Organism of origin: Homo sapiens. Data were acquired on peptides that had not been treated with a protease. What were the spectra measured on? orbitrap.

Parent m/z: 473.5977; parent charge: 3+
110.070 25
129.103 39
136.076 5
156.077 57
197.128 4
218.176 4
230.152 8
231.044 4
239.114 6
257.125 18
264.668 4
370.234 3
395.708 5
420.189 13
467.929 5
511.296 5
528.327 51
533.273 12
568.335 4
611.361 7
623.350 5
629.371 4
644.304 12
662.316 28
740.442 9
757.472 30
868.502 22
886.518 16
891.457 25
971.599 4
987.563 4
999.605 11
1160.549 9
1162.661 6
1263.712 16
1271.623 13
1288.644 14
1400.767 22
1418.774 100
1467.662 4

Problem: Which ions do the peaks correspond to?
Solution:
110.07 → H immonium
136.08 → Y immonium
156.08 → y(1)
230.15 → int TK
239.11 → y(2)-H2O
257.13 → y(2)
264.67 → b(4) 2+
370.23 → b(6)-H2O 2+
395.71 → y(6) 2+
420.19 → y(3)
467.93 → prec-NH3 3+
511.30 → b(4)-NH3
528.33 → b(4)
533.27 → y(4)
611.36 → b(5)-H2O
623.35 → b(10)-H2O 2+
629.37 → b(5)
644.30 → y(5)-H2O
662.32 → y(5)
740.44 → b(6)-NH3
757.47 → b(6)
868.50 → b(7)-H2O
886.52 → b(7)
891.46 → y(7)
971.60 → a(8)
999.61 → b(8)
1162.66 → b(9)
1263.71 → b(10)
1418.77 → prec

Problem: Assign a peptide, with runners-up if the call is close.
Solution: KRKDTKEIYTH, almost certain